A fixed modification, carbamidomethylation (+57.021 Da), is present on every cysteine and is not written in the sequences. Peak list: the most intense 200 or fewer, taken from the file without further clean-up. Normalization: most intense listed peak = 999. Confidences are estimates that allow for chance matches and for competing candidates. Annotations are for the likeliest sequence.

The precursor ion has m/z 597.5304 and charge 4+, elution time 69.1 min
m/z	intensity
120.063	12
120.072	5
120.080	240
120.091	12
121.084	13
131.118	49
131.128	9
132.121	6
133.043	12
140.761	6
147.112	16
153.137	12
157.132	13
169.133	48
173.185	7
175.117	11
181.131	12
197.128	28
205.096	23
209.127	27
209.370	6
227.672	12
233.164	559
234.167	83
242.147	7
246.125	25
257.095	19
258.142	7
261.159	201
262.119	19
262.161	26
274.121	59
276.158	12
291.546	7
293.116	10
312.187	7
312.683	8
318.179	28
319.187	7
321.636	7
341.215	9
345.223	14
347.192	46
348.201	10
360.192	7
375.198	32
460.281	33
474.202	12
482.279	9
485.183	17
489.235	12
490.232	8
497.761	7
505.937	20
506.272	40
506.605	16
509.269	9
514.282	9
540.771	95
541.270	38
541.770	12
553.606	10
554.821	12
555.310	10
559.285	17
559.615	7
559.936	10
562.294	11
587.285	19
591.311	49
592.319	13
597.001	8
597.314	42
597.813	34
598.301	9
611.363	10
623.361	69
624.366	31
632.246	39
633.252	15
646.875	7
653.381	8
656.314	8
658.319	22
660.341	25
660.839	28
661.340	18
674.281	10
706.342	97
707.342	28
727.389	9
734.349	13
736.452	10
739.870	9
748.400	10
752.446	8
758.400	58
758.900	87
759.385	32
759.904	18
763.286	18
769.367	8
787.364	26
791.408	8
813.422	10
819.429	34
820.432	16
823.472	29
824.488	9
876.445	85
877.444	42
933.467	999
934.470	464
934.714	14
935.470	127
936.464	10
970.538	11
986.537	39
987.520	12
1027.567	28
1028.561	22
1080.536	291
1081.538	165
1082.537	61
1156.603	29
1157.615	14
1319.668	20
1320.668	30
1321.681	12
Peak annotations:
mz,ion
120.080,Imm-F
121.084,Imm-F isotope
133.043,Imm-C(cam)
175.117,y1
345.223,y3
482.279,y4
485.183,b4
554.821,y9++
611.363,y10++
632.246,b5
633.252,b5 isotope
653.381,y5
739.870,y12-NH3++
748.400,y12++
752.446,y6
763.286,b6
Suggested sequence: HMSEFMECNLNELVK[Carbamyl]HGLR, probability 30%

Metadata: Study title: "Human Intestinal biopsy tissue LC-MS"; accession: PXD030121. Species sampled: Homo sapiens. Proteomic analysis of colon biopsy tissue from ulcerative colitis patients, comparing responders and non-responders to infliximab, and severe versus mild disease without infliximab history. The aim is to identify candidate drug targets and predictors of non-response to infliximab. Experimental condition: material: colon biopsy tissue; clinical group: severe ulcerative colitis; treatment: none (no infliximab history). The proteins were cleaved with trypsin. For these measurements the instrument was Orbitrap Exploris 480 and fragmentation was done by HCD.